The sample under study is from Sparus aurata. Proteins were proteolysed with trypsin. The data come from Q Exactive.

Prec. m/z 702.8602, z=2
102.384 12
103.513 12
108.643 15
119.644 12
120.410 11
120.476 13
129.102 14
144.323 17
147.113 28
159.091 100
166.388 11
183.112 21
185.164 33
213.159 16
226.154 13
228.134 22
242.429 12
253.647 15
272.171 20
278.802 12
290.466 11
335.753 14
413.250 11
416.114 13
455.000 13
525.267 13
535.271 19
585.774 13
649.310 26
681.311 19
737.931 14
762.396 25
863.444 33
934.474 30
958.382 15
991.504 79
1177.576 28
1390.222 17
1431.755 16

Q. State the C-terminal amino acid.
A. Lysine (K)

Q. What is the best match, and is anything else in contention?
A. {"GAVWGATLNTDATK": 0.99}

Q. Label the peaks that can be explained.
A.
m/z 159.091: Imm-W
m/z 991.504: y10+
m/z 863.444: y8+
m/z 934.474: y9+
m/z 1177.576: y11+
m/z 147.113: y1+
m/z 649.310: y6+
m/z 762.396: y7+
m/z 228.134: b3+
m/z 535.271: y5+
m/z 129.102: y1-H2O+

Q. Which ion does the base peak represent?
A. You are looking at Imm-W at m/z 159.091, which corresponds to the immonium ion of tryptophan.

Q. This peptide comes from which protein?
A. Serine-threonine kinase receptor-associated protein (STRAP, A0A671V5K3), residues 69 to 82.

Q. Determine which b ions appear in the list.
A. b3.

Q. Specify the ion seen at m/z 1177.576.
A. The identity of the m/z 1177.576 peak is y11+: the last 11 residues (WGATLNTDATK), charge 1+.